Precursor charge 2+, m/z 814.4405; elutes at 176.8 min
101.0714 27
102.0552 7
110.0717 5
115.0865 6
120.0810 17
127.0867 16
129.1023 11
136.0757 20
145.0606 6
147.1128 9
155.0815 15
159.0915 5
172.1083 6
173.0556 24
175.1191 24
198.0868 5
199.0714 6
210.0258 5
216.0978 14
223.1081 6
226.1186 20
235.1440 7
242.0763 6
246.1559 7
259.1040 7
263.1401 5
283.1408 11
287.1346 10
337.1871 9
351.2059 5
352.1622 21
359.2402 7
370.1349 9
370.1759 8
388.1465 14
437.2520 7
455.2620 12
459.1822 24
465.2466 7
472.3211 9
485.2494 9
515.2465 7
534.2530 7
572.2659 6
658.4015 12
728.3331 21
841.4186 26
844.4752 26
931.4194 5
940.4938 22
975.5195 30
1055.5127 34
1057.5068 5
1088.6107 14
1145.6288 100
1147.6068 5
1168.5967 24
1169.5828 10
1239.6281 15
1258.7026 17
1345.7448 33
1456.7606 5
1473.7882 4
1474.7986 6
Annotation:
| m/z | ion |
|---|---|
| 175.1191 | y1 +R |
| 246.1559 | y2 +A |
| 359.2402 | y3 +L |
| 472.3211 | y4 +L |
| 658.4015 | y5 +W |
| 844.4752 | y6 +W |
| 975.5195 | y7 +M |
| 1088.6107 | y8 +L |
| 1145.6288 | y9 +G |
| 1258.7026 | y10 +I |
| 1345.7448 | y11 +S |
| 1473.7882 | y12 +Q |
| 155.0815 | b2 +GP |
| 283.1408 | b3 +Q |
| 370.1759 | b4 +S |
| 1456.7606 | y12-NH3 |
| 352.1622 | b4-H2O |
| 465.2466 | b5-H2O |
| 127.0867 | a2 |
| 198.0868 | internal QS-H2O |
| 216.0978 | internal QS |
| 226.1186 | internal PQ |
| 101.0714 | imm. Q |
| 159.0915 | imm. W |
| 1474.7986 | y12 iso1 |
Plausible peptides: {"GPQSIGLMWWLLAR": "99%"}
Calculated mass: 1626.8705 Da; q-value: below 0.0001

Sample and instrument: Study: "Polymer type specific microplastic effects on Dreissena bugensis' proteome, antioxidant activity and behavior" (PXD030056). Sample species: Dreissena rostriformis bugensis. Recorded for this sample: material: digestive gland. The protease here was trypsin. MS/MS acquired on Q Exactive HF-X.